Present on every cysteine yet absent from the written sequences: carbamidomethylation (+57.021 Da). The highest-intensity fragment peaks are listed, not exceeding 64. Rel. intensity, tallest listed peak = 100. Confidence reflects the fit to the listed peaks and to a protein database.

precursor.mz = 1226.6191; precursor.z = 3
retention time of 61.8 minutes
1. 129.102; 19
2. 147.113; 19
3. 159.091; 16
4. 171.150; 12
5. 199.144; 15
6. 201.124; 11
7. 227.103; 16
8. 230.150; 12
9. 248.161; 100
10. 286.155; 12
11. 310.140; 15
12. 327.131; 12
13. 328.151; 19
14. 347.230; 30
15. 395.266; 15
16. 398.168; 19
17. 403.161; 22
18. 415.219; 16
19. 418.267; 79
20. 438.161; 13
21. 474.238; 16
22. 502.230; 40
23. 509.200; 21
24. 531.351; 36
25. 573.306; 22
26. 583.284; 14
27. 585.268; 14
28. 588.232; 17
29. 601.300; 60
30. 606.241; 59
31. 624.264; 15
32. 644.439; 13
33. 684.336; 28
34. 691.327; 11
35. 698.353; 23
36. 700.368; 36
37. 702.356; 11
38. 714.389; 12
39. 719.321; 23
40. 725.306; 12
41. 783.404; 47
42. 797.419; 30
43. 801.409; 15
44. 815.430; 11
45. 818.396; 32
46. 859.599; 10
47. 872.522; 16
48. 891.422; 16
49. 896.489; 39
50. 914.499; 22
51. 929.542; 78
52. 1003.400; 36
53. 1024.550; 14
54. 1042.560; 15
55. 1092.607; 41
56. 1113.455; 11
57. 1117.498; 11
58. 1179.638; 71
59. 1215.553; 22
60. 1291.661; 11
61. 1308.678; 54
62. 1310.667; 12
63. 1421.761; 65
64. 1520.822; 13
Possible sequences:
#1 VVTDWVTIQPNDAPETYDLVLESYGNNLIAVTK (confidence 99%)
Calculated mass: 3676.8512 Da
Precursor error: -4.3 ppm
Share of listed intensity explained: 77%
Backbone bonds with an ion: 20 of 32
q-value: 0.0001
Neutral mass: 3676.835 Da
Assigned peaks: 129.102 = y1-H2O, 147.113 = y1, 159.091 = imm(W), 171.150 = a2, 199.144 = b2, 201.124 = y4-NH3++, 227.103 = int(PE), 230.150 = y2-H2O, 248.161 = y2, 286.155 = int(WV), 310.140 = int(PET-H2O), 327.131 = int(PND), 328.151 = int(PET), 347.230 = y3, 398.168 = int(PNDA), 403.161 = int(TDW), 415.219 = b4, 418.267 = y4, 502.230 = int(VTDW), 531.351 = y5, 573.306 = a5, 583.284 = b5-H2O, 601.300 = b5, 606.241 = int(PETYD), 624.264 = int(PNDAPE), 644.439 = y6, 700.368 = b6, 719.321 = int(PETYDL), 783.404 = b7-H2O, 801.409 = b7, 872.522 = y8, 896.489 = b8-H2O, 914.499 = b8, 929.542 = y9, 1024.550 = b9-H2O, 1042.560 = b9, 1092.607 = y10, 1179.638 = y11, 1291.661 = y12-NH3, 1308.678 = y12, 1421.761 = y13, 1520.822 = y14

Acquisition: Species sampled: Prevotella intermedia ATCC 25611 = DSM 20706. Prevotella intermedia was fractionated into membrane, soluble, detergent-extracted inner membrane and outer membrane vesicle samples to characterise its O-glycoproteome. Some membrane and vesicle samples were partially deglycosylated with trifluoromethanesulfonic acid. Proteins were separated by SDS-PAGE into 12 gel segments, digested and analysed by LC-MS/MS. Conditions of this sample: strain: ATCC 25611. For digestion, trypsin was used. The spectra were recorded on Orbitrap Fusion Lumos.